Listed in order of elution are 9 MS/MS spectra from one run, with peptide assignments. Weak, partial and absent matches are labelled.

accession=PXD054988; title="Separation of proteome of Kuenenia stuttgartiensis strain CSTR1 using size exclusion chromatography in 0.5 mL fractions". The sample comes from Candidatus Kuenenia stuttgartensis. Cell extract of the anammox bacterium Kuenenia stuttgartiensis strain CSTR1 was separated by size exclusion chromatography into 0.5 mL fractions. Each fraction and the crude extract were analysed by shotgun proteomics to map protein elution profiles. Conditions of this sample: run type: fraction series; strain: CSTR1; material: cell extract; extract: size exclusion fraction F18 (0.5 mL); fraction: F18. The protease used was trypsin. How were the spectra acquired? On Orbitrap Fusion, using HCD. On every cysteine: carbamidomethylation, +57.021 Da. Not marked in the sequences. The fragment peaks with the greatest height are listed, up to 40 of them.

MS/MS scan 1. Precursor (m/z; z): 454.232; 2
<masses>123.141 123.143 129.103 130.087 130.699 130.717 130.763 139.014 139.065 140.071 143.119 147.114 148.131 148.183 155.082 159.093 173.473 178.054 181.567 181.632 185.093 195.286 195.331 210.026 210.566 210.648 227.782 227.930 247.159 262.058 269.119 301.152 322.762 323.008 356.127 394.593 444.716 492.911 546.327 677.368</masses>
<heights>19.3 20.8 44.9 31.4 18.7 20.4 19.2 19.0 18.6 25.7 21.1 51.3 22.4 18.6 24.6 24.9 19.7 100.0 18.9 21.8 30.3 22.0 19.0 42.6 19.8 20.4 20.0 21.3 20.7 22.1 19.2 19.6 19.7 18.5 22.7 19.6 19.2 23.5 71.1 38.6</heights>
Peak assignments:
129.103  y1-H2O+
130.087  y1-NH3+
147.114  y1+
546.327  y5+
677.368  y6+
Likeliest peptide: ETMTQAVK
P(correct): 90%
Modifications: none
Chemical formula: C37H66N10O14S
Monoisotopic mass: 906.4481 Da
Bond coverage: 3 of 7
Taxon: Kuenenia stuttgartiensis

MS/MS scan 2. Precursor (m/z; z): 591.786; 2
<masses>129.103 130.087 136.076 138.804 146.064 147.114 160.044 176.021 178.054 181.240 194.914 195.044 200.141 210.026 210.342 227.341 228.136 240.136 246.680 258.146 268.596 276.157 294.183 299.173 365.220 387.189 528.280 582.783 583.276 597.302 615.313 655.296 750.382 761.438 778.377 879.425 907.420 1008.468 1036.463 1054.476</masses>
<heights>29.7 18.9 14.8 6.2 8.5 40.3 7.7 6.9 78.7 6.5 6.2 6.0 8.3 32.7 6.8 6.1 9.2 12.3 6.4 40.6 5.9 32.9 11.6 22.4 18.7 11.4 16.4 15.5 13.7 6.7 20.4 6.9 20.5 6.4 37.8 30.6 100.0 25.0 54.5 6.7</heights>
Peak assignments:
129.103  y1-H2O+
130.087  y1-NH3+
136.076  immonium Y
147.114  y1+
258.146  y2-H2O+
276.157  y2+
387.189  y3-H2O+
528.280  b4+
582.783  precursor-H2O++
583.276  precursor-NH3++
597.302  b5-H2O+
615.313  b5+
655.296  y5+
750.382  a6+
778.377  b6+
879.425  a7+
907.420  b7+
1008.468  a8+
1036.463  b8+
Likeliest peptide: REIESYEEK
P(correct): 99%
Modifications: none
Chemical formula: C50H79N13O20
Monoisotopic mass: 1181.5564 Da
Bond coverage: 5 of 8
Taxon: Kuenenia stuttgartiensis

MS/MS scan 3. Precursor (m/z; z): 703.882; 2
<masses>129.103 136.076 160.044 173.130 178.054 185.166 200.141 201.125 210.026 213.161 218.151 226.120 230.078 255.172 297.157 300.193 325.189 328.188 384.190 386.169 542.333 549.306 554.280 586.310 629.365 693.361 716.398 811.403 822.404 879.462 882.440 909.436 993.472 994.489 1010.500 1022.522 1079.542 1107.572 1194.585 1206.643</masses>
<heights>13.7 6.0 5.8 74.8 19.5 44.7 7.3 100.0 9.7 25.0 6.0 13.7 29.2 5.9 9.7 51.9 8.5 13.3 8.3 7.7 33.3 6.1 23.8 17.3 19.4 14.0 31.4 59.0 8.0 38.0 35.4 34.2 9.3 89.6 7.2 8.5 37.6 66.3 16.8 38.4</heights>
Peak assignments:
129.103  y1-H2O+
136.076  immonium Y
173.130  a2+
185.166  VI-CO internal
200.141  y2-H2O+
201.125  b2+
213.161  VI internal
218.151  y2+
300.193  b3+
325.189  PNI internal
328.188  VID internal
542.333  y5+
629.365  y6+
716.398  y7+
879.462  y8+
994.489  y9+
1107.572  y10+
1206.643  y11+
Likeliest peptide: TVVIDYSSPNIAK
P(correct): 99%
Modifications: none
Chemical formula: C63H103N15O21
Monoisotopic mass: 1405.7453 Da
Bond coverage: 8 of 12
Taxon: Kuenenia stuttgartiensis
Looks chimeric with: DNVGLSEGSGPFTK (2+, m/z 704.34): b2+ 230.078, b4+ 386.169, y5+ 549.306, y7+ 693.361, y8+ 822.404, y9+ 909.436, y10+ 1022.522, y11+ 1079.542

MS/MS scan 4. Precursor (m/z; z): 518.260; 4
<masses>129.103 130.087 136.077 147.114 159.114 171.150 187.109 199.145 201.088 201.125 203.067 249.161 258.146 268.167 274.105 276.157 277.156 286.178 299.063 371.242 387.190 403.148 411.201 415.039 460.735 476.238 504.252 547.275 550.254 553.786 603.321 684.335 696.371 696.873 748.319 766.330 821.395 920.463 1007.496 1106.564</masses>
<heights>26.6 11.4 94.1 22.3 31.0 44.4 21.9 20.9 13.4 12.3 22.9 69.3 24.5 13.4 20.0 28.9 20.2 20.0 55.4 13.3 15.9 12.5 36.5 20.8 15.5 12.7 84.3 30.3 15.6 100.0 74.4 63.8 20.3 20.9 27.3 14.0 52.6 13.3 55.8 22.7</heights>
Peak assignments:
129.103  y1-H2O+
130.087  y1-NH3+
136.077  immonium Y
147.114  y1+
159.114  SV-CO internal
171.150  VV-CO internal
187.109  SV internal
199.145  VV internal
201.088  AE internal
201.125  LS internal
203.067  SD internal
249.161  a2+
258.146  y2-H2O+
268.167  SVV-H2O internal
274.105  SDA internal
276.157  y2+
277.156  b2+
286.178  SVV internal
387.190  y3-H2O+
403.148  SDAE internal
411.201  y7++
460.735  y8++
476.238  y4+
504.252  y9++
547.275  y5+
550.254  b5+
553.786  y10++
603.321  y11++
684.335  y6+
696.371  y13++
696.873  y13++ iso1
748.319  b7-H2O+
766.330  b7+
821.395  y7+
920.463  y8+
1007.496  y9+
1106.564  y10+
Likeliest peptide: YLSDAESVVVSVHHAAEEK
P(correct): 99%
Modifications: none
Chemical formula: C90H140N24O32
Monoisotopic mass: 2069.0065 Da
Bond coverage: 14 of 18
Taxon: Kuenenia stuttgartiensis

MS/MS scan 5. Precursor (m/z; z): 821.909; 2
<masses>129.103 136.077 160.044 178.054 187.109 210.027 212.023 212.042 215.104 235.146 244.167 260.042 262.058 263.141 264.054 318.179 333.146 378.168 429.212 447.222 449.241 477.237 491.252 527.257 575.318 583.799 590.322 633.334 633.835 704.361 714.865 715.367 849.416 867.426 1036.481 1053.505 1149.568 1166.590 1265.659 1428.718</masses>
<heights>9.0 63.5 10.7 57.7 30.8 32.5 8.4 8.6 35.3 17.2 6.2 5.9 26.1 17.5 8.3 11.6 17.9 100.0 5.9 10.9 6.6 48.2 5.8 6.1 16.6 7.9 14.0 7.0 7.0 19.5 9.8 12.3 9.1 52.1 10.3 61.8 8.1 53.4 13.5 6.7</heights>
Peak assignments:
129.103  y1-H2O+
136.077  immonium Y
187.109  a2+
215.104  b2+
235.146  VY-CO internal
263.141  VY internal
318.179  y3+
378.168  b3+
429.212  y4-H2O+
447.222  y4+
449.241  a4+
477.237  b4+
527.257  y8++
575.318  y5+
583.799  y9++
590.322  b5+
633.334  y10++
633.835  y10++ iso1
704.361  y6+
714.865  y11++
715.367  y11++ iso1
849.416  y7-H2O+
867.426  y7+
1036.481  y8-NH3+
1053.505  y8+
1149.568  y9-NH3+
1166.590  y9+
1265.659  y10+
1428.718  y11+
Likeliest peptide: DVYVLWYEKENGK
P(correct): 99%
Modifications: none
Chemical formula: C77H111N17O23
Monoisotopic mass: 1641.8039 Da
Bond coverage: 9 of 12

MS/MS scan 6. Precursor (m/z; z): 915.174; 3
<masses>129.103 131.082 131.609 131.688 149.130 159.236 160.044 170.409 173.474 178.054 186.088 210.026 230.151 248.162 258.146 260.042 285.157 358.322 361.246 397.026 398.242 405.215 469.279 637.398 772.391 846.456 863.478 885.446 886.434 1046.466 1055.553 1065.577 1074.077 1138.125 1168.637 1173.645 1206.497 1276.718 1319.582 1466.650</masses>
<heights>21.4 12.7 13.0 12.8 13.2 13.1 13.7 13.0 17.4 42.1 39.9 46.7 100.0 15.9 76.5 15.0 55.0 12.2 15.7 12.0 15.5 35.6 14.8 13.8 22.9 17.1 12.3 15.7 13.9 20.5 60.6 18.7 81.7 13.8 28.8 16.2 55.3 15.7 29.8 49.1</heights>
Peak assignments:
129.103  y1-H2O+
186.088  b2+
230.151  y2-H2O+
248.162  y2+
258.146  GSI internal
285.157  b3+
361.246  y3+
398.242  b4+
469.279  b5+
637.398  y5+
846.456  y14++
1074.077  y19++
1138.125  y20++
1173.645  y21++
Likeliest peptide: GQVLAKPGSITPHTKYEAEVYILTK
P(correct): 90%
Modifications: none
Chemical formula: C126H203N31O37
Monoisotopic mass: 2742.4956 Da
Bond coverage: 9 of 24

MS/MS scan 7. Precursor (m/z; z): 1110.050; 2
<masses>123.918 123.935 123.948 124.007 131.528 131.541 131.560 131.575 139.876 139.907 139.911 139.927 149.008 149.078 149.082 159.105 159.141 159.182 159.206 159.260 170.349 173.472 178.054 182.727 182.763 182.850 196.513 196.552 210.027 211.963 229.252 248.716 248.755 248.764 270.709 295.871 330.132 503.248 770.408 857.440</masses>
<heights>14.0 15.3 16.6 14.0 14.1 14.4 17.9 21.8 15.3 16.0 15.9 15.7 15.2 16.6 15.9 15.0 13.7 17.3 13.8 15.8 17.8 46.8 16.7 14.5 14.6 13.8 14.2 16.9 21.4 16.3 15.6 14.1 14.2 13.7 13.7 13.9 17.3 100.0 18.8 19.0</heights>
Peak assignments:
330.132  b3+
503.248  y5+
770.408  y8+
857.440  y9+
Likeliest peptide: DVDFINTDMVIVSPAVPGDSK
P(correct): 60%

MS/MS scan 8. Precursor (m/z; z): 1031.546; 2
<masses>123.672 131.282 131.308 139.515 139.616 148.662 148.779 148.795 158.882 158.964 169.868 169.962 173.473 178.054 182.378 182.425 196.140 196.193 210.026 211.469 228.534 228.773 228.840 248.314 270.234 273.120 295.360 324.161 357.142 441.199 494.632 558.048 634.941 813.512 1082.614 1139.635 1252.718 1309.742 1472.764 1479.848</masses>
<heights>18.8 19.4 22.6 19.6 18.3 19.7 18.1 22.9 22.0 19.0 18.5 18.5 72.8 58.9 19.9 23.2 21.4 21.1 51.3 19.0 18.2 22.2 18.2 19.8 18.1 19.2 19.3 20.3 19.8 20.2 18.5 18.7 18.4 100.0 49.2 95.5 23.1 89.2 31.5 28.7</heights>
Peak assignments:
273.120  b3+
813.512  y7+
1082.614  y10+
1139.635  y11+
1252.718  y12+
1309.742  y13+
1479.848  y15+
Likeliest peptide: TGNFYGIGLGPGDPELLTIK
P(correct): 90%
Modifications: none
Chemical formula: C95H148N22O29
Monoisotopic mass: 2061.0783 Da
Bond coverage: 7 of 19
Taxon: Kuenenia stuttgartiensis

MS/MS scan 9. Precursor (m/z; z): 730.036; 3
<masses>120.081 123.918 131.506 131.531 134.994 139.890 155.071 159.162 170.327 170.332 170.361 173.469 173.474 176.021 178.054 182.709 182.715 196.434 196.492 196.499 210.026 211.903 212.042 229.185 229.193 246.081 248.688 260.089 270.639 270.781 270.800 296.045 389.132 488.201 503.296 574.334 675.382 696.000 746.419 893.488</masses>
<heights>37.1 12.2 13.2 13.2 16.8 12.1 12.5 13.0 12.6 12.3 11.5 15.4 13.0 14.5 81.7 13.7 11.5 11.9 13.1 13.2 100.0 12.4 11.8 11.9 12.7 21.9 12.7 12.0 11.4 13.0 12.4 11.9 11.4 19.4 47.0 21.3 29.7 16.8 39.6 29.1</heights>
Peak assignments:
120.081  immonium F
260.089  b3+
389.132  b4+
488.201  b5+
503.296  y5+
574.334  y6+
675.382  y7+
746.419  y8+
893.488  y9+
Likeliest peptide: SGDEVITTPFTFFATAGSIAR
P(correct): 90%
Modifications: none
Chemical formula: C99H150N24O32
Monoisotopic mass: 2187.0848 Da
Bond coverage: 8 of 20
Taxon: Kuenenia stuttgartiensis